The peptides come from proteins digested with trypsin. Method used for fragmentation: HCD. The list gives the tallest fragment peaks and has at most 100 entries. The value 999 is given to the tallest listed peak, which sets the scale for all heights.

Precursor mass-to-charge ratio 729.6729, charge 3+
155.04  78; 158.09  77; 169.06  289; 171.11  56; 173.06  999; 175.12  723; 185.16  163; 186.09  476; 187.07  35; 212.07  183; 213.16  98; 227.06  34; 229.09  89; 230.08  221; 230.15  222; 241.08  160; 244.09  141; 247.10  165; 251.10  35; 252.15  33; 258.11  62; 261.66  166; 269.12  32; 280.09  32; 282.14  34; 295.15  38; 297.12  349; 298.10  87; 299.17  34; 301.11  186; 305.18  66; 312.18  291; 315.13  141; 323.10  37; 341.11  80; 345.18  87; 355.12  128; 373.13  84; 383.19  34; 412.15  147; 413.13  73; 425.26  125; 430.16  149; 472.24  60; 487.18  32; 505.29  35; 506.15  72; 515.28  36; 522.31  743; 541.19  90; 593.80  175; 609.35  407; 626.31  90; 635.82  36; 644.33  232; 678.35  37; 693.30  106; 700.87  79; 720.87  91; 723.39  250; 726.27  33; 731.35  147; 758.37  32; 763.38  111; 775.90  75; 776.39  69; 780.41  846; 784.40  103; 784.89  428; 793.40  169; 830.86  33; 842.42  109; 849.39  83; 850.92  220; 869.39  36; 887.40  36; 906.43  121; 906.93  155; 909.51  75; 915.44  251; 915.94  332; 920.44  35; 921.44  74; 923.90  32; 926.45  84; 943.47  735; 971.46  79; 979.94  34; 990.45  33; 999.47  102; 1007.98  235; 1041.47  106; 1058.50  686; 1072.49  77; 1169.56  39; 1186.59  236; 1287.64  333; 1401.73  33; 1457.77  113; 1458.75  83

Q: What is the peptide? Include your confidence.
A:
1. (carb)-EGQEDQGLTKDYGNSPLHR - 99%

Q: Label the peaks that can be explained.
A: 173.06 is b1, 780.41 is y7, 522.31 is y4, 943.47 is y8, 175.12 is y1, 1058.50 is y9, 186.09 is int(GQ), 784.89 is y14-NH3^2, 609.35 is y5, 297.12 is int(GQE-H2O), 1287.64 is y11, 915.94 is y16^2 M+1, 312.18 is y2, 915.44 is y16^2, 723.39 is y6, 1186.59 is y10, 1007.98 is y18^2, 644.33 is y11^2, 230.15 is int(TK), 230.08 is b2, 850.92 is y15^2, 301.11 is int(DQG), 212.07 is b2-H2O, 593.80 is y10^2, 793.40 is y14^2, 261.66 is y4^2, 906.93 is y16-NH3^2, 430.16 is int(GQED), 315.13 is int(GQE), 244.09 is int(DQ), 355.12 is int(QED-H2O), 425.26 is y3, 906.43 is y16-H2O^2, 763.38 is y7-NH3, 1041.47 is y9-NH3, 784.40 is y14-H2O^2, 999.47 is y18-NH3^2, 720.87 is y13-NH3^2, 345.18 is int(TKD), 926.45 is y8-NH3, 373.13 is int(QED), 341.11 is b3-NH3, 700.87 is y12^2, 158.09 is y1-NH3, 305.18 is y5^2, 258.11 is int(QE), 472.24 is y8^2, 171.11 is int(GL), 1169.56 is y10-NH3, 295.15 is y2-NH3, 635.82 is y11-NH3^2, 505.29 is y4-NH3, 299.17 is int(QGL), 487.18 is b4